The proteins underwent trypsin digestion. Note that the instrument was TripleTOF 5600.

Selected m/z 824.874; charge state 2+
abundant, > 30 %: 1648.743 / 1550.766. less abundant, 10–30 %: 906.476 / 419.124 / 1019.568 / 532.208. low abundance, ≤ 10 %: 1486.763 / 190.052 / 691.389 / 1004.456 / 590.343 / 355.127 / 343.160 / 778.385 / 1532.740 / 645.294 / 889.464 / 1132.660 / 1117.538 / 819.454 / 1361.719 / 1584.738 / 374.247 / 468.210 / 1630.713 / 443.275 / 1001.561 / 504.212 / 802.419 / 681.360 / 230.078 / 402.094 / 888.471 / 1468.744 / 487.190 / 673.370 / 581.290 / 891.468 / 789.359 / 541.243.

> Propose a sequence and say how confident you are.
[+42.0106]-M[+15.9949]NDLLSQTFS[+79.9663]ARK - high, 99%

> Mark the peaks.
b_1 at 190.052, NDL internal at 343.160, b_3-CH4SO at 355.127, y_3 at 374.247, b_3-NH3 at 402.094, b_3 at 419.124, y_4-H3PO4 at 443.275, b_4-CH4SO at 468.210, a_4 at 504.212, b_4 at 532.208, y_4 at 541.243, b_5-CH4SO at 581.290, y_5-H3PO4 at 590.343, b_5 at 645.294, y_12-H3PO4^2 at 681.360, y_6-H3PO4 at 691.389, y_6 at 789.359, y_7-H3PO4 at 819.454, y_8-H3PO4 at 906.476, y_8 at 1004.456, y_9-H3PO4 at 1019.568, y_9 at 1117.538, y_10-H3PO4 at 1132.660, y_12-H3PO4 at 1361.719, prec at 1648.743

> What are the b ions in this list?
b1, b3, b4 and b5.

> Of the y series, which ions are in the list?
y3, y4, y6, y8 and y9.

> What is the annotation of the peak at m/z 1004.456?
m/z 1004.456: y_8, the last 8 residues (SQTFSARK), charge 1+.